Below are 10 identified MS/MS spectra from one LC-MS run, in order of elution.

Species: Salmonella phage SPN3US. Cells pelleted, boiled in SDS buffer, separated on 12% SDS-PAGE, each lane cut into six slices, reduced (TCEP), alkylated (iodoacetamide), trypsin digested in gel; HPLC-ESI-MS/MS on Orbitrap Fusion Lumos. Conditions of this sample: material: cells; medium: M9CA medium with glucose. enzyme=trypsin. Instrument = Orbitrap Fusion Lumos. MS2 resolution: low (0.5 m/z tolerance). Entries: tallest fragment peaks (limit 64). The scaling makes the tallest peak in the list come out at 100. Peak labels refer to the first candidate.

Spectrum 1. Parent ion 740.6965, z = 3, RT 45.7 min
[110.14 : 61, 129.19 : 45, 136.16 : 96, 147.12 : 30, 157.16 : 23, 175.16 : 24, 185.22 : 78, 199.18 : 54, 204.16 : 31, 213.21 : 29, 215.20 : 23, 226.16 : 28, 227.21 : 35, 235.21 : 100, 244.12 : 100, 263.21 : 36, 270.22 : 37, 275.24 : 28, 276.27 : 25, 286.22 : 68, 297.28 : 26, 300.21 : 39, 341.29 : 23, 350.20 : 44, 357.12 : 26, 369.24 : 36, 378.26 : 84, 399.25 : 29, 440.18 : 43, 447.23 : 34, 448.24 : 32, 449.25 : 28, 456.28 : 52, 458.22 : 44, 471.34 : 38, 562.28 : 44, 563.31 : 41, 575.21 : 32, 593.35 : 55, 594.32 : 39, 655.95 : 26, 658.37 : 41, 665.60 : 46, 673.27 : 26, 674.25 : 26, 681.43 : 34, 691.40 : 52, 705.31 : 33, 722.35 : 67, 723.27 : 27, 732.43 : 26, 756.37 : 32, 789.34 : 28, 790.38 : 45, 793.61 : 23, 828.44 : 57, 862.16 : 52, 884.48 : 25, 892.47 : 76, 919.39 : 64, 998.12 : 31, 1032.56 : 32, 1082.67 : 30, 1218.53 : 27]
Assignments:
  175.16 y1
  369.24 y3
  185.22 y3^2+
  456.28 y4
  593.35 y5
  297.28 y5^2+
  756.37 y6
  884.48 y7
  793.61 y13^2+
  862.16 y14^2+
  665.60 y17^3+
  227.21 b2
  157.16 y1-18
  215.20 y2-17
  732.43 b7-17
  199.18 a2
  300.21 a3
  110.14 imm. H
  136.16 imm. Y
Possible peptides:
- LLTGIHNEDTIEQYHSHGR | 99%
Theoretical neutral mass: 2219.0719 Da; Precursor neutral mass: 2219.068 Da

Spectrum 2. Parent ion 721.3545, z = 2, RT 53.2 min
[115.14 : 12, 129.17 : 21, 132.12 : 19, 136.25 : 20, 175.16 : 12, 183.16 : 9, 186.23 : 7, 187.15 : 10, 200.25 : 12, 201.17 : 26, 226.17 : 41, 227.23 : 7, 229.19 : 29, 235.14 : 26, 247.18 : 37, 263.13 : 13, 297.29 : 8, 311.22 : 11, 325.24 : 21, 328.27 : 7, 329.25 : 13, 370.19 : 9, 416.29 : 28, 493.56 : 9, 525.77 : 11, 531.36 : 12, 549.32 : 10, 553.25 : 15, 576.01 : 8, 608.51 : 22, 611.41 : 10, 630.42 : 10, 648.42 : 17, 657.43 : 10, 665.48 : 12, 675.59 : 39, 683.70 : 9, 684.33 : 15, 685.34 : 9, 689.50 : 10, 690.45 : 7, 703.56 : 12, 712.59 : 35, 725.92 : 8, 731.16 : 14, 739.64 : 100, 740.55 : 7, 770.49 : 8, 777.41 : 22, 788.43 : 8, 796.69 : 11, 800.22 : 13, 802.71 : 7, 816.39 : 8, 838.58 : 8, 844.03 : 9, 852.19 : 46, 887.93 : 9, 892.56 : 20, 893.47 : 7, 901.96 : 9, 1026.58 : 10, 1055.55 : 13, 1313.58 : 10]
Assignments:
  175.16 y1
  416.29 y4
  531.36 y5
  630.42 y6
  777.41 y7
  892.56 y8
  1055.55 y9
  1313.58 y12
  657.43 y12^2+
  186.23 b2
  665.48 b6
  1026.58 b9
  549.32 b10^2+
  229.19 y2-17
  328.27 y3-17
  370.19 b4-17
  648.42 b6-17 or y12-18^2+
  712.59 parent-18^2+
  136.25 imm. Y
Possible peptides:
- KGSNYDFVDAVAR | 99%
Theoretical neutral mass: 1440.6997 Da; Precursor neutral mass: 1440.694 Da

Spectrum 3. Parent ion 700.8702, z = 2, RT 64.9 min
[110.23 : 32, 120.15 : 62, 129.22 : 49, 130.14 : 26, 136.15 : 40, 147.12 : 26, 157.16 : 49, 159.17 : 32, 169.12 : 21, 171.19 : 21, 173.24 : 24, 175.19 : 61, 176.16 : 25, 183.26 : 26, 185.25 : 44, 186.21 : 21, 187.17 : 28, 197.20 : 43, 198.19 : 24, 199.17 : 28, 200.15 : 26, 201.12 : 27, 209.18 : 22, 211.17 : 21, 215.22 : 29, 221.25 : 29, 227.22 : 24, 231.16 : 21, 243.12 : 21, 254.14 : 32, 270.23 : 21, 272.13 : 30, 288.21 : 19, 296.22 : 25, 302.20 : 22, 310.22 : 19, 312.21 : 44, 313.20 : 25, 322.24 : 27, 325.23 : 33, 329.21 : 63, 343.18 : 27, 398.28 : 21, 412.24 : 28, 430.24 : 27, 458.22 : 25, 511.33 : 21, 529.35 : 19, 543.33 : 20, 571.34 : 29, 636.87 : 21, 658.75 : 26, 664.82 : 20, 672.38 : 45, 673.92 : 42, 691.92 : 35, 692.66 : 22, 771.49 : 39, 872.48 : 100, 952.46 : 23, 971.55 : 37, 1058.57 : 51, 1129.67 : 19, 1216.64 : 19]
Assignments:
  175.19 y1
  329.21 y3
  458.22 y4
  571.34 y5
  672.38 y6
  771.49 y7
  872.48 y8
  971.55 y9
  1058.57 y10
  1129.67 y11
  1216.64 y12
  185.25 b2
  272.13 b3
  343.18 b4
  430.24 b5
  529.35 b6
  215.22 y2-17
  312.21 y3-17
  254.14 b3-18
  325.23 b4-18
  412.24 b5-18
  511.33 b6-18
  157.16 a2
  691.92 parent-18^2+
Possible peptides:
- SPSASVTVTLEPGR | 99%
Theoretical neutral mass: 1399.7307 Da; Precursor neutral mass: 1399.726 Da

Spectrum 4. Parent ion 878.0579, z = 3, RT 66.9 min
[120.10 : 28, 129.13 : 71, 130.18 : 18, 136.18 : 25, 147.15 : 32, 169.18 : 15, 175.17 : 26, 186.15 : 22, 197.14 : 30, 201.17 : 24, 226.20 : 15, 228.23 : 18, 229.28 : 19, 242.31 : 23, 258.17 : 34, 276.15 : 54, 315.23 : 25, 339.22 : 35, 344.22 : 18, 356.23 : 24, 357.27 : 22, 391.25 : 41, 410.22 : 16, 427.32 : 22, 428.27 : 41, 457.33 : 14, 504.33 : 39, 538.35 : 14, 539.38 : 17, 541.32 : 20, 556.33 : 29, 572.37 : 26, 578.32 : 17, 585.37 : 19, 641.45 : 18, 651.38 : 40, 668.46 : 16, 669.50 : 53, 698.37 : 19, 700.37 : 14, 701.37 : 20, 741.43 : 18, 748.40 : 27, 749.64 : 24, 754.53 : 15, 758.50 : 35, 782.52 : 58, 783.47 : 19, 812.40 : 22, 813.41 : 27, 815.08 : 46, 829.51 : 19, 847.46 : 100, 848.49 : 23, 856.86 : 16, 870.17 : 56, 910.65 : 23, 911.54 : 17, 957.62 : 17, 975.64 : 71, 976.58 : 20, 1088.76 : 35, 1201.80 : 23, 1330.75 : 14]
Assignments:
  175.17 y1
  276.15 y2
  668.46 y6
  812.40 y8
  975.64 y9
  1088.76 y20^2+
  229.28 b2
  410.22 b7^2+
  829.51 b15^2+
  339.22 b3-18
  201.17 a2
  120.10 imm. F
  136.18 imm. Y
  976.58 y9 isotope
Possible peptides:
- EVQVPHEVDFMTASSYGSGM(ox)STTR | 90%
Theoretical neutral mass: 2631.1581 Da; Precursor neutral mass: 2631.152 Da

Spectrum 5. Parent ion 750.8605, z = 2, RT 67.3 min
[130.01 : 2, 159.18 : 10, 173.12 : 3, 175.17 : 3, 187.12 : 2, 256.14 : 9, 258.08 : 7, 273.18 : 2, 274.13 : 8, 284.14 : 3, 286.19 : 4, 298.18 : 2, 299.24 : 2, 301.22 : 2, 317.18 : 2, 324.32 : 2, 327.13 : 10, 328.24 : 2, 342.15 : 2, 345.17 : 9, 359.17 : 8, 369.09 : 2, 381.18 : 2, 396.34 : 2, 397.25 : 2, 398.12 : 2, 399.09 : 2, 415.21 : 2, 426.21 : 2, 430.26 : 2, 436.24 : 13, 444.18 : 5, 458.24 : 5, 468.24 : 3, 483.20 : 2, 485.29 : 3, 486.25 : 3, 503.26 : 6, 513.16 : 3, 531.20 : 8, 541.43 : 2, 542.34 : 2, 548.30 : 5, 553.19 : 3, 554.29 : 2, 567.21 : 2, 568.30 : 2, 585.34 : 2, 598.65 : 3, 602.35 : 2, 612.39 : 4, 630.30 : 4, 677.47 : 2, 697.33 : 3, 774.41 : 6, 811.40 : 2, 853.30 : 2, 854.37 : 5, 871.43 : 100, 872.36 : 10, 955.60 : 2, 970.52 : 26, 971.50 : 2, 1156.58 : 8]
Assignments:
  175.17 y1
  548.30 y4
  677.47 y5
  774.41 y6
  871.43 y7
  436.24 y7^2+
  970.52 y8
  1156.58 y9
  173.12 b2
  274.13 b3
  345.17 b4
  531.20 b5
  630.30 b6
  286.19 y2-18
  854.37 y7-17
  256.14 b3-18
  327.13 b4-18
  513.16 b5-18
  612.39 b6-18
  503.26 a5
  602.35 a6
  159.18 imm. W
  872.36 y7 isotope
  971.50 y8 isotope
Possible peptides:
- GDTAWVPPEMIER | 99%
Theoretical neutral mass: 1499.7079 Da; Precursor neutral mass: 1499.706 Da

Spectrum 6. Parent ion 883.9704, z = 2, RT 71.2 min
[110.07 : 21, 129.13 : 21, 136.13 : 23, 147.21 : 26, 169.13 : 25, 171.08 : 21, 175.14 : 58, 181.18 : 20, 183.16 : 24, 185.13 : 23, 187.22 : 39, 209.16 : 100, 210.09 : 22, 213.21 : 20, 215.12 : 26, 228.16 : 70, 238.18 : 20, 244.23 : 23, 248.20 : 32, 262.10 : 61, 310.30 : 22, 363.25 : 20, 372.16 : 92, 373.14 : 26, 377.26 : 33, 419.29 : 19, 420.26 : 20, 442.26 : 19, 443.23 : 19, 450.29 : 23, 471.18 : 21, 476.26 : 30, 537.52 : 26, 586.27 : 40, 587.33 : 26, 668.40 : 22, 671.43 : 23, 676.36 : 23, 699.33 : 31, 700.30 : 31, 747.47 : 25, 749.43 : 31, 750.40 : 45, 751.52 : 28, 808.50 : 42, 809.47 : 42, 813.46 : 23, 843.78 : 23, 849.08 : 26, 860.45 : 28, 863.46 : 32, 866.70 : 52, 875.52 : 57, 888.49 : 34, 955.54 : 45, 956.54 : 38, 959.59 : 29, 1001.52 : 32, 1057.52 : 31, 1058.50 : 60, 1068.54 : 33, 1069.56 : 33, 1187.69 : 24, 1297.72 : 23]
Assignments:
  175.14 y1
  808.50 y7
  955.54 y8
  1068.54 y9
  209.16 b2
  372.16 b3
  471.18 b4
  586.27 b5
  699.33 b6
  959.59 b8
  181.18 a2
  443.23 a4
  671.43 a6
  110.07 imm. H
  136.13 imm. Y
  373.14 b3 isotope
Possible peptides:
- AHYVDIIFGPQTLHR | 99%
Theoretical neutral mass: 1765.9264 Da; Precursor neutral mass: 1765.926 Da

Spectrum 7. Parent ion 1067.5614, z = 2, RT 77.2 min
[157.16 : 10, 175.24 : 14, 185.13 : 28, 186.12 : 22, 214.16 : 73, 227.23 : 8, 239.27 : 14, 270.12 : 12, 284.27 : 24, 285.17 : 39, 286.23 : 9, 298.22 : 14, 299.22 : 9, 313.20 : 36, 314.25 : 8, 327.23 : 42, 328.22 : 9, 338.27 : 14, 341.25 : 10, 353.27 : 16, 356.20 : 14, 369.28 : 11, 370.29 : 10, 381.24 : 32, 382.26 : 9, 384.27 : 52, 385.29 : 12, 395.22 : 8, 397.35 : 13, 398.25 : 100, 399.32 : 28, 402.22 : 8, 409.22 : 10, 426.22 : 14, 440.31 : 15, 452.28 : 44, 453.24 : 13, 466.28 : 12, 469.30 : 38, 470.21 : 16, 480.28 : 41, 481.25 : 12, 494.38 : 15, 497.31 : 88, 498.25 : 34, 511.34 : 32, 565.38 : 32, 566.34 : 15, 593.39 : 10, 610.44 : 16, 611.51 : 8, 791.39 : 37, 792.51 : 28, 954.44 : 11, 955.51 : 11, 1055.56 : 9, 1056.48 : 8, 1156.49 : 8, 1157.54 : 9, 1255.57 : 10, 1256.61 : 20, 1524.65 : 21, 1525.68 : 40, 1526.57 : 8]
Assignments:
  175.24 y1
  402.22 y3
  565.38 y4
  791.39 y6
  954.44 y7
  1055.56 y8
  1156.49 y9
  1255.57 y10
  1524.65 y13
  185.13 b2
  284.27 b3
  398.25 b4
  497.31 b5
  610.44 b6
  285.17 y2-18
  384.27 y3-18
  381.24 b4-17
  480.28 b5-17
  593.39 b6-17
  469.30 a5
  157.16 a2 or y1-18
  382.26 b4-17 isotope
  385.29 y3-18 isotope
  399.32 b4 isotope
  481.25 b5-17 isotope
  498.25 b5 isotope
  566.34 y4 isotope
  611.51 b6 isotope
Possible peptides:
- LAVNVIPGDVTTYPEYVQR | 99%
Theoretical neutral mass: 2133.1106 Da; Protein: Uncharacterized protein (SPN3US_0065, G5DEF8); Taxon: Salmonella phage; Precursor neutral mass: 2133.108 Da

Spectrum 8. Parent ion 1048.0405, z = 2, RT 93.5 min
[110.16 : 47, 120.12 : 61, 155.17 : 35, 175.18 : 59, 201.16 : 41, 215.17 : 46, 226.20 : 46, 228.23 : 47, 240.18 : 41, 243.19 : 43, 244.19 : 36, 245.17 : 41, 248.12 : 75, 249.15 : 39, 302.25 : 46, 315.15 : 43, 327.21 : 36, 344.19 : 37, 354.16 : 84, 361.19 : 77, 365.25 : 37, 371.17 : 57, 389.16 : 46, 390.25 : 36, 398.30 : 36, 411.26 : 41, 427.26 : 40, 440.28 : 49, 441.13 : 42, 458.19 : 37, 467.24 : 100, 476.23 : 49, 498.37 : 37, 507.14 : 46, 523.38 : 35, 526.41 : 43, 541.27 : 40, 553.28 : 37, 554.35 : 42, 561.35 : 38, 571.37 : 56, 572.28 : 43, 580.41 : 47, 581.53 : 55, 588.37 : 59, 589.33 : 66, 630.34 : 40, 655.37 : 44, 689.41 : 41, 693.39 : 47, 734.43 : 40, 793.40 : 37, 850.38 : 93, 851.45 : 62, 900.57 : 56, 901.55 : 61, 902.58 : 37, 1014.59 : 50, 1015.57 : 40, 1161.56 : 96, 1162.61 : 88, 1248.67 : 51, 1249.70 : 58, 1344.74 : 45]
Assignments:
  248.12 y2
  361.19 y3
  588.37 y5
  900.57 y9
  155.17 b2
  302.25 b3
  389.16 b4
  476.23 b5
  589.33 b6
  371.17 b4-18
  458.19 b5-18
Possible peptides:
- GPM(ox)SSLYGSDALGGVVNIITK | 99%
Theoretical neutral mass: 2094.0667 Da; Precursor neutral mass: 2094.066 Da

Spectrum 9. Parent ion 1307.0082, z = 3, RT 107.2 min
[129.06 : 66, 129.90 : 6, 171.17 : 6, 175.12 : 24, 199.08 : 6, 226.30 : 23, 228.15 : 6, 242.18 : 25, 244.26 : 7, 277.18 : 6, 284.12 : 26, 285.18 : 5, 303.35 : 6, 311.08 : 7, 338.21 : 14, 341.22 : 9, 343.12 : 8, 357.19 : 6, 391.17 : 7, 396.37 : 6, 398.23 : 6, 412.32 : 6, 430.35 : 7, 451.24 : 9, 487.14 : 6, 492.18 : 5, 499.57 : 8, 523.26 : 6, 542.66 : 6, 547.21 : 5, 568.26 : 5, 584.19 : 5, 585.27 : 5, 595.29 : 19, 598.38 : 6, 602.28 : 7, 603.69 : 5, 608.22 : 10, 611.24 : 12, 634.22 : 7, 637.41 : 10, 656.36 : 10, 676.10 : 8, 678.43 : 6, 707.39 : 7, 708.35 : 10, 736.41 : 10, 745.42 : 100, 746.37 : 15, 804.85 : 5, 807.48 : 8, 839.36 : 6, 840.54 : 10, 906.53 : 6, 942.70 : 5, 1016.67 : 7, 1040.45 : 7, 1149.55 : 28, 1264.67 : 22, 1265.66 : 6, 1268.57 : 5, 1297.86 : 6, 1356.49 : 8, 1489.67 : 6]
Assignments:
  175.12 y1
  391.17 y3
  595.29 y5
  708.35 y6
  807.48 y7
  906.53 y8
  1149.55 y11
  1264.67 y12
  1489.67 y14
  745.42 y14^2+
  1016.67 y19^2+
  430.35 b4
  656.36 b6
  357.19 b7^2+
  1040.45 b10
  1268.57 b12
  171.17 b2-18
  284.12 b3-18
  1265.66 y12 isotope
Possible peptides:
- STLKPEGQQALDQLYSQLSNLDPKDGSVVVLGFTDR | 90%
Theoretical neutral mass: 3918.0011 Da; Precursor neutral mass: 3918.003 Da

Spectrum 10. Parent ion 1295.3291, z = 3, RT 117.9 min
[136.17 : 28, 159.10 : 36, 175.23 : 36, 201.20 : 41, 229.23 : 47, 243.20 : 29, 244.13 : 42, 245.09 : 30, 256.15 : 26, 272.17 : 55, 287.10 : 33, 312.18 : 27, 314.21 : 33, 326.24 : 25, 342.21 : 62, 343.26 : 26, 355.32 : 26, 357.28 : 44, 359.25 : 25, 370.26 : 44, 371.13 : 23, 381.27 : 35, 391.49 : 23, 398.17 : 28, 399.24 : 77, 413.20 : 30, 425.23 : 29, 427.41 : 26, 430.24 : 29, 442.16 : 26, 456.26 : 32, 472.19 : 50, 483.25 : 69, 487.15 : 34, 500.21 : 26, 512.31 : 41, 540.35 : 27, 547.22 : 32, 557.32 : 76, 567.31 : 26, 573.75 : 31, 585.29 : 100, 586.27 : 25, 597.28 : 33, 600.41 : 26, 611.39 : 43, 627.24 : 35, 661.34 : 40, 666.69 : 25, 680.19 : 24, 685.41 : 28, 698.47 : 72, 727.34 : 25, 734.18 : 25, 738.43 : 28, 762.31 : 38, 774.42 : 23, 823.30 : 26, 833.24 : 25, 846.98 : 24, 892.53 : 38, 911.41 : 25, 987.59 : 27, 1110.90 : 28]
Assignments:
  547.22 y5
  661.34 y7
  762.31 y8
  229.23 b2
  342.21 b3
  399.24 b4
  585.29 b5
  698.47 b6
  381.27 b4-18
  567.31 b5-18
  201.20 a2
  314.21 a3
  159.10 imm. W
Possible peptides:
- DLIGWIDQPSVELSNALM(ox)HHPDINLILATGGPGM(ox)VK | 90%
Theoretical neutral mass: 3882.9648 Da; Precursor neutral mass: 3882.965 Da